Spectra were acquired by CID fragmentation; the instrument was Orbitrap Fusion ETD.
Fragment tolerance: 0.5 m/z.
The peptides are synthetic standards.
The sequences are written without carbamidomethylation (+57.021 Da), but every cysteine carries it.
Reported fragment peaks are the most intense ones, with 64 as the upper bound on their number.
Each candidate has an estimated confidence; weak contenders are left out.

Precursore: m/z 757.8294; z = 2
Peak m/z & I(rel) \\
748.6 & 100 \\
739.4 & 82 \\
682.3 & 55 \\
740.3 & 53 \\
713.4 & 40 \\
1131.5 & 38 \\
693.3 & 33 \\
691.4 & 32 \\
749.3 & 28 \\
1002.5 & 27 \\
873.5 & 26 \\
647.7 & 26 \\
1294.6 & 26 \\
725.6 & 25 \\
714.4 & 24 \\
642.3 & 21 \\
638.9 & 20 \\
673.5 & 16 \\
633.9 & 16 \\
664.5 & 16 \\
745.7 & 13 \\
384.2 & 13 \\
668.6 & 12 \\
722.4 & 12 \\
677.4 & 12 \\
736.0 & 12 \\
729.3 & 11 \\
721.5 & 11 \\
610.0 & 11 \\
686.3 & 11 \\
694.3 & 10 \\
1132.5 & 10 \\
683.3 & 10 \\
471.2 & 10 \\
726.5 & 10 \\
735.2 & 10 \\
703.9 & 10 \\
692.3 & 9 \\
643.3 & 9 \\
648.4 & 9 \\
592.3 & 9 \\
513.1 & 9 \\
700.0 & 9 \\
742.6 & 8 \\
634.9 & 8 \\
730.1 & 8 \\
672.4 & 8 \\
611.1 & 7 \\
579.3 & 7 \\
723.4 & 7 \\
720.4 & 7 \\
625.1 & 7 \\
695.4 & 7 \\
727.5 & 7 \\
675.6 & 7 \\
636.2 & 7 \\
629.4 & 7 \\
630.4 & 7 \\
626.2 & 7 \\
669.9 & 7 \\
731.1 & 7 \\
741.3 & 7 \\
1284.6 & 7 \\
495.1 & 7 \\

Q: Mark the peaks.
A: 748.6 -> parent-H2O 2+ | 1131.5 -> b10 | 691.4 -> b12 2+ | 1002.5 -> b9 | 873.5 -> b8 | 1294.6 -> b11 | 642.3 -> y5 | 384.2 -> y3 | 1132.5 -> b10 isotope | 643.3 -> y5 isotope | 513.1 -> y4 | 1284.6 -> y11 | 495.1 -> y4-H2O

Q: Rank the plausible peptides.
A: TENTGKEIEEYSD
Chance of being right: 99%

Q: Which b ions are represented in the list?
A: b8, b9, b10, b11 and b12.

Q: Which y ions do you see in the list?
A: y3, y4, y5 and y11.

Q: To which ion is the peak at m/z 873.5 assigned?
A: At m/z 873.5: b8, corresponding to the first 8 residues (TENTGKEI), charge 1+.